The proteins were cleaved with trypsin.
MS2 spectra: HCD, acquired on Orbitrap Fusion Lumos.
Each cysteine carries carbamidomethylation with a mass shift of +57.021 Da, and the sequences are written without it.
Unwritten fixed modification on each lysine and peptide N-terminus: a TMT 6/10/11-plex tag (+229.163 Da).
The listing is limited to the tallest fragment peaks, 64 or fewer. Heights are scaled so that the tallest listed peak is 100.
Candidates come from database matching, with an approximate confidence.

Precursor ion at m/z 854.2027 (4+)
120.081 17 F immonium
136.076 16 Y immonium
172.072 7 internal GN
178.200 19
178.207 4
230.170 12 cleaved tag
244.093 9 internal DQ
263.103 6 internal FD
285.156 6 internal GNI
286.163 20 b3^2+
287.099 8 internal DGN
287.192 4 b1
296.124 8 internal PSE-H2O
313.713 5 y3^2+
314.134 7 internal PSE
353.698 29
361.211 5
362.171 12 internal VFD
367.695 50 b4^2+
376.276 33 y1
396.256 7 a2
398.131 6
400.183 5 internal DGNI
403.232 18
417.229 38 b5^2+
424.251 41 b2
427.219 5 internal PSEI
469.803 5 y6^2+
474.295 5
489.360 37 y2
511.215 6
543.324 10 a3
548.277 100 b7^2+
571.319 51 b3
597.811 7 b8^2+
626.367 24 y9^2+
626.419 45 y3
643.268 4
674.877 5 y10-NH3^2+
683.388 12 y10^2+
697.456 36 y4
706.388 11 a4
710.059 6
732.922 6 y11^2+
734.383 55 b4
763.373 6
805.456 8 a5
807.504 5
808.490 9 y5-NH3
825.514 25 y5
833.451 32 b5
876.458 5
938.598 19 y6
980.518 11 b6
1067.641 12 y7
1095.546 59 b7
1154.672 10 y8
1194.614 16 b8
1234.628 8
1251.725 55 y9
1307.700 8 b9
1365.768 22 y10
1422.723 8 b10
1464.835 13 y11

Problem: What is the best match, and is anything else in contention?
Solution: GHFYVFDVLDQDGNIVNPSEIQAHLK [confident, 99%]

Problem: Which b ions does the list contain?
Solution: b1, b2, b3, b4, b5, b6, b7, b8, b9 and b10.

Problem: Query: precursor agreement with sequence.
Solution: The error is -0.1 ppm relative to the theoretical m/z of 854.2028.